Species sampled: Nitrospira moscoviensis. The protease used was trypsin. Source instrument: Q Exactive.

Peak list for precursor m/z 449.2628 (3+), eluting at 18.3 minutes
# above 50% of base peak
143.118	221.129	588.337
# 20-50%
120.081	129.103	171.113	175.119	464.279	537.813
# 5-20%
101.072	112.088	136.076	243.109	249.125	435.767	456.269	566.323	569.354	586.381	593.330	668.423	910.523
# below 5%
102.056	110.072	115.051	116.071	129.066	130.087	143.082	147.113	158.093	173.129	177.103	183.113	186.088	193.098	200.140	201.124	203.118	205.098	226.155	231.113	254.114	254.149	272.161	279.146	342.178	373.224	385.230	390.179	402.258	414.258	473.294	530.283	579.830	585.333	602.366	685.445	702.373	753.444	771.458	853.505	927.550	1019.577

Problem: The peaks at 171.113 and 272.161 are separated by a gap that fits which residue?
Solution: The observed gap, 101.048, agrees with the residue mass of threonine (T), 101.048.

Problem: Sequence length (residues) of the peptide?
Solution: Residues: 13.

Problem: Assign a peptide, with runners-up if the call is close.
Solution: AVTFGGQVLAARR, high

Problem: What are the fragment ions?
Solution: 175.119 [y1], 402.258 [y3], 473.294 [y4], 586.381 [y5], 685.445 [y6], 435.767 [y8^2], 927.550 [y9], 464.279 [y9^2], 537.813 [y10^2], 588.337 [y11^2], 171.113 [b2], 272.161 [b3], 158.093 [y1-NH3], 385.230 [y3-NH3], 456.269 [y4-NH3], 569.354 [y5-NH3], 668.423 [y6-NH3], 853.505 [y8-NH3], 910.523 [y9-NH3], 254.149 [b3-H2O], 143.118 [a2], 115.051 [internal GG], 143.082 [internal AA], 173.129 [internal VT-CO], 177.103 [internal FG-CO], 183.113 [internal VT-H2O], 186.088 [internal GQ], 201.124 [internal VT], 205.098 [internal FG], 221.129 [internal TF-CO], 231.113 [internal TF-H2O], 243.109 [internal GGQ], 249.125 [internal TF], 342.178 [internal GGQV], 390.179 [internal FGGQ], 101.072 [immonium Q], 112.088 [immonium R-NH3], 120.081 [immonium F]

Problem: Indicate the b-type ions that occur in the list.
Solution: b2 and b3.

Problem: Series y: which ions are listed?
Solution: y1, y3, y4, y5, y6, y8, y9, y10 and y11.

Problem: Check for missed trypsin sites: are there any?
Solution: Missed cleavage count: 1; located after R12.